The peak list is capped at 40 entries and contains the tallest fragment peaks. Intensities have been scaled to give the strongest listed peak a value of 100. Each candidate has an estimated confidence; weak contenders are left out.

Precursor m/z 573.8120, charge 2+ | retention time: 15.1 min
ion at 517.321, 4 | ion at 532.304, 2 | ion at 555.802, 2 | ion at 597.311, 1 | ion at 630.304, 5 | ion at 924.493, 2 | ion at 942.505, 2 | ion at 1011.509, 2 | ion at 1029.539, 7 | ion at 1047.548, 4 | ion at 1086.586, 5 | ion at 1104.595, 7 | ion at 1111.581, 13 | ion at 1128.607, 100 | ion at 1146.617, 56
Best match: RVMQDRRSV - fairly confident
Elemental formula: C45H83N19O14S | Share of listed intensity explained: 37% | Bond coverage: 3 of 8 | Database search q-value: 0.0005 | Protein match: FERM domain-containing protein 6 (FRMD6, Q96NE9) | Residues: 10-18 | Protein's organism: Homo sapiens | Precursor neutral mass: 1145.609 Da | Order not shown by the fragments: R1-D5
Fragment ions: 517.321 y4, 630.304 b5, 924.493 b7-H2O, 942.505 b7, 1011.509 b8-H2O, 1029.539 b8, 1146.617 prec

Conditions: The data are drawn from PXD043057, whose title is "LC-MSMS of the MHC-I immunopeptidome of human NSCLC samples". The sample analysed here came from Homo sapiens. The sample: material: lung tumor tissue; clinical group: non-small cell lung carcinoma; extract: MHC class I immunoprecipitation (W6/32), eluted peptides. There was no protease digestion in this experiment. For these measurements the instrument was orbitrap.